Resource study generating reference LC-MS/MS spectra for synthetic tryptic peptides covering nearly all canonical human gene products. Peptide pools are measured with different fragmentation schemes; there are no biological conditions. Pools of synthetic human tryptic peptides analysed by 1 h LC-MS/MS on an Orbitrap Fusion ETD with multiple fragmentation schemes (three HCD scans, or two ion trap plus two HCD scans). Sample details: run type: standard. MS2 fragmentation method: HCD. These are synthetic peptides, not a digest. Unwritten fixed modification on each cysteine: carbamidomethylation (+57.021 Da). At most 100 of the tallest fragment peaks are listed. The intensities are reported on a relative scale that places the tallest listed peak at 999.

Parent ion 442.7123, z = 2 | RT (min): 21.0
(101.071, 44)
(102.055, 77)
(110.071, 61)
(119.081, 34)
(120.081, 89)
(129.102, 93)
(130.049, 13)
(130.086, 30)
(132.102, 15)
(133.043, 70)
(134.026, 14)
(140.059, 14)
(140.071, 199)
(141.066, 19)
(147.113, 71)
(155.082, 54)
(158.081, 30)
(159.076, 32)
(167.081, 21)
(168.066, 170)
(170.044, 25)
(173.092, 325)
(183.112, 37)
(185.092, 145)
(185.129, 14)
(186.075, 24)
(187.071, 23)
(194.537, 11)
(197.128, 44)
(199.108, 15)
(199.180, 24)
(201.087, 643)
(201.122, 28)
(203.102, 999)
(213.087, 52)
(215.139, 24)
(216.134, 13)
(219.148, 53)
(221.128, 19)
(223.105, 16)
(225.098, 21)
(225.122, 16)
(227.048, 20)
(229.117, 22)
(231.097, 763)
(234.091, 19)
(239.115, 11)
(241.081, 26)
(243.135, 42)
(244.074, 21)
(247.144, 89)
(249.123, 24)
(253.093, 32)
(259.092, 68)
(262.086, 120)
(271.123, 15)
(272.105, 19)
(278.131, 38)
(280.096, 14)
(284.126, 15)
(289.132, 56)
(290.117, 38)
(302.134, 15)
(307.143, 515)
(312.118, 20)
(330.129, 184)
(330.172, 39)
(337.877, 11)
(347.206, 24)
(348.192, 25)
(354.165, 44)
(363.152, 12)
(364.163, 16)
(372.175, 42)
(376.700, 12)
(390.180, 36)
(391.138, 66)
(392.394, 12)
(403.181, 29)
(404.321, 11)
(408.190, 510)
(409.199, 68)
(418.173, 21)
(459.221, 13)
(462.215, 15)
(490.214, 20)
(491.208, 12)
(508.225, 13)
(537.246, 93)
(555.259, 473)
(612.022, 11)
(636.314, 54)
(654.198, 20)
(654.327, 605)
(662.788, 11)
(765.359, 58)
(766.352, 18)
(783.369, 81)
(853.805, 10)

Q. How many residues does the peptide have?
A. Peptide length = 7 residues.

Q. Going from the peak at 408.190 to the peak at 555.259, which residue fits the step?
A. The gap equals 147.069 and corresponds to phenylalanine (F), which has a residue mass of 147.068.

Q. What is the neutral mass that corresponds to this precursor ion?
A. By the relation M = (m/z − 1.00728) × 2, M is 883.410 Da.

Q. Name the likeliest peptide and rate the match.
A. TEVFTCK (prob. 99%)

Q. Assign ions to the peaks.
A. 147.113 -> y1, 307.143 -> y2, 408.190 -> y3, 555.259 -> y4, 278.131 -> y4(2+), 654.327 -> y5, 783.369 -> y6, 231.097 -> b2, 129.102 -> y1-H2O, 130.086 -> y1-NH3, 289.132 -> y2-H2O, 290.117 -> y2-NH3, 390.180 -> y3-H2O, 537.246 -> y4-H2O, 636.314 -> y5-H2O, 765.359 -> y6-H2O, 213.087 -> b2-H2O, 459.221 -> b4-H2O, 203.102 -> a2, 201.122 -> internal-EV-CO, 219.148 -> internal-VF-CO, 221.128 -> internal-FT-CO, 229.117 -> internal-EV, 234.091 -> internal-TC-CO, 244.074 -> internal-TC-H2O, 247.144 -> internal-VF, 249.123 -> internal-FT, 262.086 -> internal-TC, 348.192 -> internal-VFT, 508.225 -> internal-VFTC, 102.055 -> imm E, 120.081 -> imm F, 133.043 -> imm C(cam)